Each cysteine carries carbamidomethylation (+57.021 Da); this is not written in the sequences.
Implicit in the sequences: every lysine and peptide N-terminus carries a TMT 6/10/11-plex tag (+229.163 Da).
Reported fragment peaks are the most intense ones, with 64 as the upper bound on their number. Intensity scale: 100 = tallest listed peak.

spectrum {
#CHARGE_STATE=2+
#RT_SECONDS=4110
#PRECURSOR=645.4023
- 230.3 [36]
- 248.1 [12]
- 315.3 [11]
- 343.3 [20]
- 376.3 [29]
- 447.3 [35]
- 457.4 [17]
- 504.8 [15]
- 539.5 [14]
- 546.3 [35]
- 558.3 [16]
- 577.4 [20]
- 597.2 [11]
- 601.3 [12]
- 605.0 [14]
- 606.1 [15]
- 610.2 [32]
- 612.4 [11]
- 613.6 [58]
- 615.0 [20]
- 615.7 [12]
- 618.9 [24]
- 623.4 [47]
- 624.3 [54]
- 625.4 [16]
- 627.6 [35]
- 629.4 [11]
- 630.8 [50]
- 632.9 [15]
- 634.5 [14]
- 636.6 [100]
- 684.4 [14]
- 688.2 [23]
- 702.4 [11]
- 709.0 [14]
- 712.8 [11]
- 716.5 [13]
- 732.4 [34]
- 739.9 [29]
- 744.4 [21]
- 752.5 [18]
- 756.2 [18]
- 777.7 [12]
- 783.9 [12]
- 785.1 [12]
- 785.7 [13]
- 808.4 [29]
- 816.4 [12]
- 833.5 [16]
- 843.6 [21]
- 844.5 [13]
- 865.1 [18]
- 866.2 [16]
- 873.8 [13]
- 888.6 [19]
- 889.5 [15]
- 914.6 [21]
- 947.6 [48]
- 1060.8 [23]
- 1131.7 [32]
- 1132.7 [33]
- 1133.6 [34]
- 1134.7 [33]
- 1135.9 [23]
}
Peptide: INTWVAK
Reliability: firm, 99%
Lower-ranked matches: none
Mods: only the fixed ones
Error: -0.7 ppm
Share of listed intensity explained: 31%
Protein match: Plasma protease C1 inhibitor (SERPING1, P05155)
Location: 262-268
Observed mass: 1288.790 Da
Termini: one end was not made by the enzyme
Fragment assignments: 315.3 [a(1)], 343.3 [b(1)], 376.3 [y(1)], 447.3 [y(2)], 457.4 [b(2)], 546.3 [y(3)], 558.3 [b(3)], 636.6 [p-18^2+], 716.5 [a(4)], 732.4 [y(4)], 744.4 [b(4)], 816.4 [y(5)-17], 833.5 [y(5)], 843.6 [b(5)], 844.5 [b(5) iso1], 914.6 [b(6)], 947.6 [y(6)]

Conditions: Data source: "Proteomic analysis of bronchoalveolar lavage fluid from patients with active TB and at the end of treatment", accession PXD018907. In terms of species, the sample is from Homo sapiens. The sample: material: bronchoalveolar lavage fluid supernatant; mixed groups: active TB pretreatment and end of treatment in one TMT set; extract: albumin and IgG depleted, C18 StageTip fractionated peptides; fraction: fraction 8. Digestion enzyme: trypsin. How were the spectra acquired? On Orbitrap Fusion Lumos, using CID. Expect fragment mass errors of up to 0.5 m/z.